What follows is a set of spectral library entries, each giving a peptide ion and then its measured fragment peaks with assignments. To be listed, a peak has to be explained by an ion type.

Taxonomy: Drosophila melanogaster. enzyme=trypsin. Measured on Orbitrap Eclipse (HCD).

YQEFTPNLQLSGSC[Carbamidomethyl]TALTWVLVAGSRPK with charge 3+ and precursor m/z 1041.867
(159.09 42) imm(W)
(216.10 24) internal-AGS
(228.13 21) internal-VAG
(292.13 69) b2
(325.19 21) internal-PNL
(341.22 21) internal-LVAG
(421.17 32) b3
(453.25 17) internal-PNLQ
(544.32 45) y5
(568.24 18) b4
(615.36 49) y6
(714.42 37) y7
(827.51 53) y8
(926.58 29) y9
(1002.03 25) y19 2+
(1112.66 38) y10
(1122.61 19) y21 2+
(1213.70 48) y11
(1228.16 100) y23 2+
(1326.78 29) y12
(1889.98 20) y18
(1890.99 26) y18 iso1
Assignment confidence: very high

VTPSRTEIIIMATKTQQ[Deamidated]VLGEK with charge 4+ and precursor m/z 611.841
(173.13 53) a2
(201.12 38) b2
(230.15 11) internal-TK
(333.18 20) y3
(446.26 16) y4
(516.29 12) y9 2+
(545.33 9) y5
(566.81 17) y10 2+
(571.28 19) internal-PSRTE
(602.33 28) y11 2+
(658.85 7) y12-H2O 2+
(667.85 49) y12 2+
(674.37 8) y6
(684.37 52) internal-PSRTEI
(704.74 7) b19 3+
(724.40 30) y13 2+
(748.75 100) y20 3+
(771.40 9) b7
(782.43 7) y21 3+
(782.76 12) y21 3+ iso1
(802.43 14) y7
(884.48 17) b8
(903.48 61) y8
(997.57 13) b9
(1031.57 20) y9
(1132.62 22) y10
(1203.66 23) y11
(1334.70 12) y12
Assignment confidence: high

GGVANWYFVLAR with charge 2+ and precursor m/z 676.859
(120.08 20) imm(F)
(136.08 13) imm(Y)
(143.12 12) internal-VA-CO
(159.09 16) imm(W)
(171.11 5) internal-VA
(175.12 17) y1
(186.09 5) internal-AN
(186.12 7) a3
(214.12 29) b3
(246.16 8) y2
(257.16 5) a4
(273.14 4) internal-NW-CO
(283.14 5) internal-YF-CO
(285.16 8) b4
(301.13 5) internal-NW
(311.14 4) internal-YF
(342.21 4) y3-NH3
(359.24 14) y3
(382.17 13) b5-NH3
(458.31 14) y4
(568.25 9) b6-NH3
(605.38 49) y5
(668.34 8) precursor-NH3 2+
(731.31 3) b7-NH3
(768.44 100) y6
(954.52 55) y7
(1051.54 6) y8-NH3
(1068.56 56) y8
(1122.57 5) y9-NH3
(1139.60 32) y9
Assignment confidence: very high